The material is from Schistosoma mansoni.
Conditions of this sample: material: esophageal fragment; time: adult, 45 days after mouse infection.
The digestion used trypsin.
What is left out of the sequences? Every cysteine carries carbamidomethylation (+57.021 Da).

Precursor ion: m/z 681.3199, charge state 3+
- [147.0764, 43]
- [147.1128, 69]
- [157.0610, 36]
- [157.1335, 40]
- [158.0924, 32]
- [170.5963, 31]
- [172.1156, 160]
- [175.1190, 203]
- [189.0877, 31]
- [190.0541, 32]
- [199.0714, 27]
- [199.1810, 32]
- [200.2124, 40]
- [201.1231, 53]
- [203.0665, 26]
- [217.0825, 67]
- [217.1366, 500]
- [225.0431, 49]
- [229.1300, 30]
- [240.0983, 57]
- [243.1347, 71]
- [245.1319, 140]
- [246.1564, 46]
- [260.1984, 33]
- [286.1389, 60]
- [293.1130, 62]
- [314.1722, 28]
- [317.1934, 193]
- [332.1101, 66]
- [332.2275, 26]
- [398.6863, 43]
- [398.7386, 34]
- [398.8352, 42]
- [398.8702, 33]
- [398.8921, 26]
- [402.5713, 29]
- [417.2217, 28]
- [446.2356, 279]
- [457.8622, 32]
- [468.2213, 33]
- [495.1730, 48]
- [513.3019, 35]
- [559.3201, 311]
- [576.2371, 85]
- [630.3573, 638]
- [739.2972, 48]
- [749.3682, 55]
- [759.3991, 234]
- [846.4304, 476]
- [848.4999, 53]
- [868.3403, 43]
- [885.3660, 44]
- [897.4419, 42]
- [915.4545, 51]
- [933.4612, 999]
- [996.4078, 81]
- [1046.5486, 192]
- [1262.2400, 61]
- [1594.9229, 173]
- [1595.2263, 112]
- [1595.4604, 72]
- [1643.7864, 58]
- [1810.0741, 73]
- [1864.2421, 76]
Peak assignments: y1 at 175.1190 | y2 at 246.1564 | y3 at 317.1934 | y4 at 446.2356 | y5 at 559.3201 | y6 at 630.3573 | y7 at 759.3991 | y8 at 846.4304 | y9 at 933.4612 | y10 at 1046.5486 | b2 at 245.1319 | b5 at 576.2371 | b6 at 739.2972 | b7 at 868.3403 | b8 at 996.4078 | y1-NH3 at 158.0924 | y2-NH3 at 229.1300 | y9-H2O at 915.4545 | a2 at 217.1366 | int(SE-CO) at 189.0877 | int(SE-H2O) at 199.0714 | int(IS) at 201.1231 | int(SD) at 203.0665 | int(SE) at 217.0825 | int(LE) at 243.1347 | int(EY) at 293.1130 | int(EAL) at 314.1722 | int(SDE) at 332.1101 | int(SDEY) at 495.1730
Best candidate: MISDEYEQLSSEALEAAR
Reliability: almost certain
Elemental formula: C85H136N22O34S | Monoisotopic mass: 2040.9310 Da | Precursor mass error: +3.4 ppm | Bond coverage: 14 of 17 | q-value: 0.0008 | Termini: one end was not made by the enzyme